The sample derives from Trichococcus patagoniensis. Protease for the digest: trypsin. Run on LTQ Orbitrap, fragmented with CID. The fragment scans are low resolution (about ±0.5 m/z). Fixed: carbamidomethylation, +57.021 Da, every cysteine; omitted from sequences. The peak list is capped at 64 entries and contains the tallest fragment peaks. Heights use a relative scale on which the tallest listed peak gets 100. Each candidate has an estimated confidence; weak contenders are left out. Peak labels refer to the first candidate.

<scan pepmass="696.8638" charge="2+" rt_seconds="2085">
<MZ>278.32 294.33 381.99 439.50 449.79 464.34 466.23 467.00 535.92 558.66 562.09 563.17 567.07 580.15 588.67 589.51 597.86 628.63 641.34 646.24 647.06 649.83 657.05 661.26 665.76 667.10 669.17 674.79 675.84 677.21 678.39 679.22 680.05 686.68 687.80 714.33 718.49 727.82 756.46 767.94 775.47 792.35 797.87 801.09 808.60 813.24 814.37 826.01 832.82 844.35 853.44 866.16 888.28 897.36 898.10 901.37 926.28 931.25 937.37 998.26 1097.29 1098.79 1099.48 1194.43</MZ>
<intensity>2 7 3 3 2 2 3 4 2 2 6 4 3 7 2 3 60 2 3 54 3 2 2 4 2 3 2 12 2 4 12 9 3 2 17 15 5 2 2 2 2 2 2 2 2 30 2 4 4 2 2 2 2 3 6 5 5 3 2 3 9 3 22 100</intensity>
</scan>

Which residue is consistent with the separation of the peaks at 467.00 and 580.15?
Here the gap is 113.15, a match for leucine or isoleucine (L/I) with its residue mass of 113.08.

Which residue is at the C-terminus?
K, lysine.

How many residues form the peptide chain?
It contains 13 residues.

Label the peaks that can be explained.
y4 466.23; y5 +T 567.07; y6 +F 714.33; y7 +V 813.24; y8 +I 926.28; y10 +GN 1097.29; y11 +P 1194.43; y11^2 597.86; y12^2 +P 646.24; b5 467.00; b6 +I 580.15; b11 1099.48; b6-H2O 562.09; b7-H2O 661.26; prec-H2O^2 687.80; y7 iso1 814.37

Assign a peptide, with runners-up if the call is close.
TPPGNIVFTGDFK
P(correct): 99%

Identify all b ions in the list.
b5, b6 and b11.

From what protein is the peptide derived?
Ribonuclease J (rnj, A0A2T5IRA8), residues 155 to 167.